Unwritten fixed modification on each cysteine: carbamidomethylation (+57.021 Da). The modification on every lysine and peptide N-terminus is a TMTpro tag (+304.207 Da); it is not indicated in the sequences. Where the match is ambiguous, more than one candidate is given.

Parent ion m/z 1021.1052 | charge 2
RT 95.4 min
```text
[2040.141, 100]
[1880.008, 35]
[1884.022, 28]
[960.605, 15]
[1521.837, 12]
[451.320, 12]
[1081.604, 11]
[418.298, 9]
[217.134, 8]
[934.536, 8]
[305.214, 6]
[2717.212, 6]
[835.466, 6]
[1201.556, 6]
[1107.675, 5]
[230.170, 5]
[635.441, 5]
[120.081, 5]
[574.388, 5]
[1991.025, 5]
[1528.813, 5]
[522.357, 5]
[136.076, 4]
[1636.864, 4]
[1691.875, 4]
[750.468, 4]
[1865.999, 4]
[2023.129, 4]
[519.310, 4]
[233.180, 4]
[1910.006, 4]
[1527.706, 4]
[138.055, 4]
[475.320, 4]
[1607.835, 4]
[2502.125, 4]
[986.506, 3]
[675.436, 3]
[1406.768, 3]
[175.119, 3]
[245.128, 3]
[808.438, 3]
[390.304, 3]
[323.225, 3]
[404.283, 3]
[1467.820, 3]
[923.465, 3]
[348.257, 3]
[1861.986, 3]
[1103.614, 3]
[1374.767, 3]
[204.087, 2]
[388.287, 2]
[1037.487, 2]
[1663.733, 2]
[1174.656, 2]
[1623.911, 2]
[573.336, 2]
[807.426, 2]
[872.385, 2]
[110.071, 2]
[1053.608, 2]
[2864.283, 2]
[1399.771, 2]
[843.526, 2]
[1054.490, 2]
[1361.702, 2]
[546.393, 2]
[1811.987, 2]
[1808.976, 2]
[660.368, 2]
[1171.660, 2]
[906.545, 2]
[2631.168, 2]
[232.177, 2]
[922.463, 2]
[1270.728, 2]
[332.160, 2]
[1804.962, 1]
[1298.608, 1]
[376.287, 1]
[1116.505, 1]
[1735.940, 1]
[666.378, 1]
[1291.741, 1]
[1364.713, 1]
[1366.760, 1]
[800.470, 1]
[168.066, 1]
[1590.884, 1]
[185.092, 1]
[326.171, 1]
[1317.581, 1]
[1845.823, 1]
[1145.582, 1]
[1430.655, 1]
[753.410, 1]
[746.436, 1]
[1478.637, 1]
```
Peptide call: IGVTCVFPIDLAK (secure)
Molecular formula: C82[13C]14H159N17[15N]4O24S
Error: +1.0 ppm
Bond coverage: 11 of 12
Protein match: Mitochondrial glutamate carrier 1 (Slc25a22, A0A0G2K5L2)
Taxon: Rattus norvegicus
Observed mass: 2040.196 Da
Marked peaks: {"y6": 960.61, "y1": 451.32, "b7": 1081.60, "b1": 418.30, "b6": 934.54, "whole tag": 305.21, "b5": 835.47, "y7": 1107.68, "y3": 635.44, "immonium F": 120.08, "b3": 574.39, "y2": 522.36, "y4": 750.47, "b2": 475.32, "b4": 675.44, "b10": 1406.77, "a1": 390.30, "y10": 1467.82, "y12": 1623.91, "a7": 1053.61, "a3": 546.39, "a6": 906.55, "b9": 1291.74, "y9": 1366.76, "b12": 1590.88, "int. PID": 326.17}

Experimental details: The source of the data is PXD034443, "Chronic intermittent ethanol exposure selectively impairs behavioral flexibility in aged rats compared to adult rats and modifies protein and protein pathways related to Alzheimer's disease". Sample from Rattus norvegicus. Recorded for this sample: material: hippocampus; time: aged (70 weeks old at start); tmt mix: ethanol gavage and water gavage rats; fraction: 18. The peptides come from proteins digested with trypsin. Measured on Q Exactive HF.